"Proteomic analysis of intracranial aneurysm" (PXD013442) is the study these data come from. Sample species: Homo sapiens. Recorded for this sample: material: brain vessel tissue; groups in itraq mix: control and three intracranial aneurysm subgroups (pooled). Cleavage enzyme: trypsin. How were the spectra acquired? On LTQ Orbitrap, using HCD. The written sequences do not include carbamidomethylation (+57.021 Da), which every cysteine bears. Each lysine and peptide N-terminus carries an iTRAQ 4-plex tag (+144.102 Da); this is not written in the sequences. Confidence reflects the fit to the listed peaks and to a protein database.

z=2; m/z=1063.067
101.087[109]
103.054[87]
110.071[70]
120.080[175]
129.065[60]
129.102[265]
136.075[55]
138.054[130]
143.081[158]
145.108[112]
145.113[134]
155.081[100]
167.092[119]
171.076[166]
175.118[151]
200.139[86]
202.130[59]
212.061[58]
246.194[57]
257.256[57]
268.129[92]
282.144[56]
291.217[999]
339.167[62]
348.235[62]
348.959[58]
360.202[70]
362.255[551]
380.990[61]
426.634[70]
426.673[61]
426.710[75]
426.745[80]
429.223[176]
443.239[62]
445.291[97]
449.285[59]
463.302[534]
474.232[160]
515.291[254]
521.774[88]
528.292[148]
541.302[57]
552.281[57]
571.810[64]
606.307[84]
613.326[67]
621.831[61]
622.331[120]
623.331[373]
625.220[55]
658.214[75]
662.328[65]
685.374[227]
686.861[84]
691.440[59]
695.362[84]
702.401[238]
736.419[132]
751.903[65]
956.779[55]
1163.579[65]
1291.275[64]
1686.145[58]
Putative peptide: SQSVRPGADVTFICTAK, 99%
Elemental formula: C86[13C]6H153N25[15N]2O28S
Calculated mass: 2124.1241 Da
Matched intensity: 53%
Backbone bonds with an ion: 9 of 16
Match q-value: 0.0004
Measured neutral mass: 2124.119 Da
Stretches of unproven order: S1-Q2, S3-R5, P6-D9, V10-T11
Peaks accounted for: 120.080 [immonium F], 129.065 [int. GA], 155.081 [int. PG], 291.217 [y1], 360.202 [b2], 362.255 [y2], 429.223 [b3-H2O], 445.291 [y3-H2O], 463.302 [y3], 521.774 [b9++], 528.292 [b4-H2O], 606.307 [y4-NH3], 613.326 [b11-NH3++], 621.831 [b11++], 623.331 [y4], 685.374 [b5-NH3], 686.861 [b12-NH3++], 695.362 [b12++], 702.401 [b5], 736.419 [y5], 751.903 [b13++]